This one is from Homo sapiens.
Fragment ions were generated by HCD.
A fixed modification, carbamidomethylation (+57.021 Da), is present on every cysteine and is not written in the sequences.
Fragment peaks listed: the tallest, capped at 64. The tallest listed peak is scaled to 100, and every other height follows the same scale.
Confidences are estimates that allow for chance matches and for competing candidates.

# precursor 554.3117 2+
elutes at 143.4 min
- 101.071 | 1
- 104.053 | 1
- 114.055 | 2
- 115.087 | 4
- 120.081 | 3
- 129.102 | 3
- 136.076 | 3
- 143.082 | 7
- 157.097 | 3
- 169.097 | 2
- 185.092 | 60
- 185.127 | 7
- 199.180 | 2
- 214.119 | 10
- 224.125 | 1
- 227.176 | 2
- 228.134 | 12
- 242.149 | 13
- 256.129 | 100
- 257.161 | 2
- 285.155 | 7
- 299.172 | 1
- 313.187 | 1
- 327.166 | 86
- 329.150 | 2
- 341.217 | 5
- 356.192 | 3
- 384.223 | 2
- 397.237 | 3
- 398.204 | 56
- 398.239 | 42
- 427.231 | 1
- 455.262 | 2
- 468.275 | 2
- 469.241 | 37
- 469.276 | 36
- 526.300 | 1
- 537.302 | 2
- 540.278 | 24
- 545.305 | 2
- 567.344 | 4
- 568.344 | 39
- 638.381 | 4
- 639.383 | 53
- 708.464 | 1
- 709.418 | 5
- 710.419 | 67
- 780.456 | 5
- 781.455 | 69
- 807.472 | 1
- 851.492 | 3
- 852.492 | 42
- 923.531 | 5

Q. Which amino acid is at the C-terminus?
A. Lysine, symbol K.

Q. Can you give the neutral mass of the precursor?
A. With 1.00728 as the proton mass, (m/z − 1.00728) × 2 = 1106.609 Da.

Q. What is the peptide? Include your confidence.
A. [Acetyl]-AAAAAAAARPPK (confidence 90%)

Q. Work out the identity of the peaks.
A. 256.129 [b3], 327.166 [b4], 781.455 [y8], 710.419 [y7], 185.092 [b2], 398.204 [b5], 639.383 [y6], 852.492 [y9], 469.241 [b6], 540.278 [b7], 228.134 [a3], 214.119 [internal AAA], 143.082 [internal AA], 285.155 [internal AAAA], 923.531 [y10], 341.217 [y3], 115.087 [internal AA-CO], 157.097 [a2], 129.102 [y1-H2O], 114.055 [b1], 545.305 [p-H2O²⁺], 299.172 [a4]

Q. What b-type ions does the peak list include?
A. b1, b2, b3, b4, b5, b6 and b7.

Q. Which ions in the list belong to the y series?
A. y3, y6, y7, y8, y9 and y10.

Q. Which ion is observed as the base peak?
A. What appears at m/z 256.129 is b3, namely the first 3 residues (AAA), charge 1+.